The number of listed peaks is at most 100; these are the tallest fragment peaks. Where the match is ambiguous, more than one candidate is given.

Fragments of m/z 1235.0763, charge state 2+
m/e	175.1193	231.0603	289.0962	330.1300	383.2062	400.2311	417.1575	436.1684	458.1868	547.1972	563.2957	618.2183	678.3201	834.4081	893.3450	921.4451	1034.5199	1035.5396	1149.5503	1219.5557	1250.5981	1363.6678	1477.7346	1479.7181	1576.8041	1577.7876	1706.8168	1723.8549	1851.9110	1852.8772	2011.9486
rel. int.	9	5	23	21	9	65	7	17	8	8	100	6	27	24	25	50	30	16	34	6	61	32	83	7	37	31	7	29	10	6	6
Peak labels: {"175.1193": "y1", "231.0603": "b2", "289.0962": "internal QC(cam)", "330.1300": "b3", "383.2062": "y3-NH3", "400.2311": "y3", "417.1575": "internal QC(cam)Q", "458.1868": "b4", "563.2957": "y4", "618.2183": "b5", "678.3201": "y5", "834.4081": "y7", "893.3450": "b7", "921.4451": "y8", "1034.5199": "y9", "1149.5503": "y10", "1219.5557": "b10", "1250.5981": "y11", "1363.6678": "y12", "1477.7346": "y13", "1576.8041": "y14", "1706.8168": "y15-NH3", "1723.8549": "y15", "1851.9110": "y16", "2011.9486": "y17"}
Top hit: DDVQC(cam)QFVNLTDISGVDYPQR (confident, 99%)
Mods: carbamidomethylation on C5
Elemental formula: C105H161N29O38S
Error: +4.1 ppm
Intensity explained: 89%
Backbone bonds with an ion: 17 of 20
Observed mass: 2468.138 Da
Residues whose order the peaks leave open: G15-V16, P19-Q20

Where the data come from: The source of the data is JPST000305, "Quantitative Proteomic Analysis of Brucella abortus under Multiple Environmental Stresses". Material from Brucella abortus was analysed. Sample details: strain: 104-M; material: cells. Protease for the digest: trypsin. The spectra were recorded on Q Exactive.